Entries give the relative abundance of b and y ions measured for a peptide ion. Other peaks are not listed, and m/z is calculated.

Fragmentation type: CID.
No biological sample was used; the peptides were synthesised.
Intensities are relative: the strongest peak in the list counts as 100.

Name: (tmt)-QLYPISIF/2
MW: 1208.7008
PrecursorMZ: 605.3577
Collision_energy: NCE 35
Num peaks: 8
279.170 13 y2
366.202 20 y3
479.286 13 y4
576.339 80 y5
634.376 100 b3
844.513 53 b5
931.545 33 b6
1044.629 7 b7

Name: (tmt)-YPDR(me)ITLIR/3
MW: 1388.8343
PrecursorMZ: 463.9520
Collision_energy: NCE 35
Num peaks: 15
175.119 12 y1
288.203 1 y2
388.219 11 b4(2+)
393.234 100 b1
401.287 4 y3
444.761 6 b5(2+)
490.286 1 b2
495.285 8 b6(2+)
499.311 9 y8(2+)
502.335 13 y4
551.827 27 b7(2+)
605.313 48 b3
608.369 56 b8(2+)
615.419 11 y5
1102.646 2 b7

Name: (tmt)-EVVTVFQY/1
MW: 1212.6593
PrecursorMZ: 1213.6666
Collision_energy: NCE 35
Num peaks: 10
359.213 20 b1
457.208 3 y3
458.281 45 b2
556.277 2 y4
557.350 61 b3
657.324 3 y5
658.397 71 b4
757.466 100 b5
904.534 56 b6
1032.593 45 b7

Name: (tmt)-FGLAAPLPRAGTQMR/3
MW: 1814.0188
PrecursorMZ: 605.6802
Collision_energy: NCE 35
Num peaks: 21
175.119 6 y1
377.239 15 b1
434.260 10 b2
458.743 15 y8(2+)
515.285 4 y9(2+)
535.266 4 y4
547.344 25 b3
563.811 17 y10(2+)
576.858 23 b9(2+)
592.287 17 y5
618.381 46 b4
634.848 23 y12(2+)
640.887 2 b11(2+)
663.324 21 y6
689.418 100 b5
691.411 35 b12(2+)
719.901 79 y14(2+)
755.441 79 b13(2+)
786.471 8 b6
820.961 73 b14(2+)
899.555 75 b7

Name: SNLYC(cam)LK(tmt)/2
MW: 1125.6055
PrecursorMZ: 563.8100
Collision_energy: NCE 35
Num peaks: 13
202.082 15 b2
315.166 33 b3
376.276 84 y1
406.731 12 y4(2+)
463.273 19 y5(2+)
478.230 29 b4
489.360 55 y2
520.294 8 y6(2+)
638.260 17 b5
649.390 100 y3
751.344 31 b6
812.454 57 y4
925.538 9 y5

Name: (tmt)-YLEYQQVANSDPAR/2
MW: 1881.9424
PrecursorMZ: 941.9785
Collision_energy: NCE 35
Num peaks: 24
343.209 76 y3
365.678 5 y7(2+)
393.234 17 b1
458.236 1 y4
506.318 13 b2
545.268 1 y5
635.360 33 b3
659.311 6 y6
730.348 16 y7
798.424 15 b4
829.416 10 y8
926.482 17 b5
957.475 7 y9
1054.541 25 b6
1085.533 9 y10
1153.609 28 b7
1224.646 15 b8
1248.597 29 y11
1338.689 8 b9
1377.639 16 y12
1425.721 4 b10
1490.723 16 y13
1540.748 100 b11
1708.838 4 b13

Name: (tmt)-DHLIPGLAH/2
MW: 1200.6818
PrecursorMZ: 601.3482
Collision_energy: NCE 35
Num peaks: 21
227.114 9 y2
340.198 4 y3
345.197 7 b1
354.716 3 b4(2+)
397.219 3 y4
403.242 3 b5(2+)
429.253 1 y8(2+)
431.753 6 b6(2+)
482.256 7 b2
488.295 13 b7(2+)
494.272 75 y5
523.813 11 b8(2+)
595.340 10 b3
607.356 2 y6
708.424 100 b4
720.440 11 y7
805.477 2 b5
857.499 5 y8
862.498 3 b6
975.582 11 b7
1046.620 40 b8

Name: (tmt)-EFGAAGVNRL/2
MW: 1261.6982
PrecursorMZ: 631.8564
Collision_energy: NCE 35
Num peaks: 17
288.203 8 y2
359.213 21 b1
402.246 4 y3
452.754 1 y9(2+)
501.314 7 y4
506.281 11 b2
558.336 15 y5
563.303 13 b3
566.309 100 b9(2+)
634.340 4 b4
700.410 6 y7
705.377 16 b5
757.432 15 y8
762.398 21 b6
861.467 20 b7
904.500 30 y9
975.510 18 b8

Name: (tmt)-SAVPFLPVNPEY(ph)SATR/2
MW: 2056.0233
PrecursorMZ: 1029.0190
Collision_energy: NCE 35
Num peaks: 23
317.202 8 b1
388.239 28 b2
434.236 1 y4
487.308 77 b3
584.361 2 b4
677.265 6 y5
731.429 25 b5
785.869 1 y13(2+)
806.308 1 y6
844.513 58 b6
903.361 21 y7
941.566 2 b7
1017.404 7 y8
1040.634 6 b8
1116.472 6 y9
1154.677 12 b9
1213.525 90 y10
1326.609 12 y11
1380.772 4 b11
1473.677 13 y12
1570.730 100 y13
1669.799 4 y14
1740.836 2 y15

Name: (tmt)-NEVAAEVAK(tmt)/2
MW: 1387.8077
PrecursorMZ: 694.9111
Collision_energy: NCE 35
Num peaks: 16
344.213 31 b1
376.276 37 y1
447.313 58 y2
473.256 95 b2
546.381 61 y3
572.324 79 b3
643.361 65 b4
675.424 42 y4
714.398 33 b5
746.461 60 y5
817.498 100 y6
843.441 67 b6
916.567 66 y7
942.509 44 b7
1013.547 30 b8
1045.609 20 y8

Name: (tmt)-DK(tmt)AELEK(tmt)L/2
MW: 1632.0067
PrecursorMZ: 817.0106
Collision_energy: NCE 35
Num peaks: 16
345.197 8 b1
451.771 2 b4(2+)
489.360 15 y2
572.834 2 b6(2+)
618.402 6 y3
644.916 100 y7(2+)
702.455 13 b2
731.486 13 y4
751.463 49 b7(2+)
773.492 10 b3
860.529 6 y5
902.535 14 b4
931.566 8 y6
1015.619 5 b5
1144.661 17 b6
1288.824 8 y7

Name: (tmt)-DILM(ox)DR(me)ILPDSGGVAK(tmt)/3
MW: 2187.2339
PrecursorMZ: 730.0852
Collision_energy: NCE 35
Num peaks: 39
273.694 1 y3(2+)
330.716 1 y5(2+)
345.197 12 b1
376.276 15 y1
431.745 1 y7(2+)
447.313 16 y2
458.281 6 b2
480.272 11 y8(2+)
502.276 3 b6(2+)
536.814 4 y9(2+)
546.381 6 y3
558.818 11 b7(2+)
571.365 7 b3
593.356 3 y10(2+)
603.403 8 y4
615.360 15 b8(2+)
660.424 11 y5
663.886 5 b9(2+)
678.414 77 y11(2+)
718.401 15 b4
721.400 44 b10(2+)
735.927 3 y12(2+)
747.456 100 y6
764.916 5 b11(2+)
793.427 3 b12(2+)
809.445 3 y13(2+)
821.937 4 b13(2+)
833.428 19 b5
862.483 5 y7
865.987 5 y14(2+)
871.471 10 b14(2+)
906.990 7 b15(2+)
922.529 18 y15(2+)
959.536 33 y8
1003.544 2 b6
1072.620 5 y9
1116.628 7 b7
1185.704 3 y10
1229.713 4 b8